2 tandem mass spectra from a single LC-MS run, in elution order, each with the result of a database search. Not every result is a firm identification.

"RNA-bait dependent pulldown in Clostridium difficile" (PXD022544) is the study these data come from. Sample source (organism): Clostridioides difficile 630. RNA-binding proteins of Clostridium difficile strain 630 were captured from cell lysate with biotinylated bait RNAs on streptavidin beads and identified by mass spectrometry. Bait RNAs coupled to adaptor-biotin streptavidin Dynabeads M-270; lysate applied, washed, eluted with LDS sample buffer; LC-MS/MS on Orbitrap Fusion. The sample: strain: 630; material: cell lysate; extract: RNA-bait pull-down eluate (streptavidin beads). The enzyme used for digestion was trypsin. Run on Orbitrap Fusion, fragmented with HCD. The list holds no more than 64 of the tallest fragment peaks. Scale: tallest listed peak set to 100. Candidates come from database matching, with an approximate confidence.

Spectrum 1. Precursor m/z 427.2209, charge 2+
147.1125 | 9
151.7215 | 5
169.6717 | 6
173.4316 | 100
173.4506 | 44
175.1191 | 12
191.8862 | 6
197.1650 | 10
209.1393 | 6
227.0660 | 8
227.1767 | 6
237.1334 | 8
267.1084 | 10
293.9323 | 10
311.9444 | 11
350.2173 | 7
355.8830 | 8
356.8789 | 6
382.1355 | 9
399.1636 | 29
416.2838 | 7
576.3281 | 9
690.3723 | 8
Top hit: not identified

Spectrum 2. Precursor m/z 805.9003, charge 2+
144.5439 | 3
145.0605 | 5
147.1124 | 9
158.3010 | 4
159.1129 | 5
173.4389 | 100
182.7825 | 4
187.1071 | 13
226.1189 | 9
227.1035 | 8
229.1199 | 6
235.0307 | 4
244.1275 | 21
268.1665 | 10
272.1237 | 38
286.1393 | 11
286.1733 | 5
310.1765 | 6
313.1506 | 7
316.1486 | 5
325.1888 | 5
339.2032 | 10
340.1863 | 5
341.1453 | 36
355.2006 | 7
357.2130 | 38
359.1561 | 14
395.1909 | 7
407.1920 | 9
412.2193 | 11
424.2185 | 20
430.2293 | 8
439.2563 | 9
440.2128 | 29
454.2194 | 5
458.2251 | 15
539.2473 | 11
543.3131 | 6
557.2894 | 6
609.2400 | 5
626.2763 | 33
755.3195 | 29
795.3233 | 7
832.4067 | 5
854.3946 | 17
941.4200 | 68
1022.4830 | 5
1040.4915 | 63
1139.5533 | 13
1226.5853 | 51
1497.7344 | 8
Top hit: not identified
Part of the spectrum fits: INGVSVVSVESDNYK [z=2] - 147.11 (y1) | 310.18 (y2) | 424.22 (y3) | 539.25 (y4) | 626.28 (y5) | 755.32 (y6) | 854.39 (y7) | 941.42 (y8) | 1040.49 (y9) | 1139.55 (y10) | 1226.59 (y11)